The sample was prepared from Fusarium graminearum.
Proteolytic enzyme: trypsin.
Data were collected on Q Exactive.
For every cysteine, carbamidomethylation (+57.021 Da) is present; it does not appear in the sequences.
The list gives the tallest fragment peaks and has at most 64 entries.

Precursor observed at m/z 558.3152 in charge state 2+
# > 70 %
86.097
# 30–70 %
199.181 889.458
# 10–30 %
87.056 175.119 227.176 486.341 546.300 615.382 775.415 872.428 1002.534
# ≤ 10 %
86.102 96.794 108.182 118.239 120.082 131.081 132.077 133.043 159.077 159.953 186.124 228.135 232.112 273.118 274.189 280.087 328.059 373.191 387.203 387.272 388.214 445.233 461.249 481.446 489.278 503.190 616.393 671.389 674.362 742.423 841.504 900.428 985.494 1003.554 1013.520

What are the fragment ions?
y1 175.119
y2 274.189
y3 387.272
y4 486.341
y5 615.382
y6 775.415
y6^2+ 388.214
y7 889.458
y7^2+ 445.233
y8 1002.534
b2 227.176
y7-17 872.428
a2 199.181
internal LN 228.135
internal NCEV 503.190
imm L/I 86.097
imm N 87.056
imm C(cam) 133.043

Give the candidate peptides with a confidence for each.
ILNCEVLVR (99%)

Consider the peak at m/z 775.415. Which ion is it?
The peak at m/z 775.415 belongs to y6, i.e. the last 6 residues (CEVLVR), charge 1+.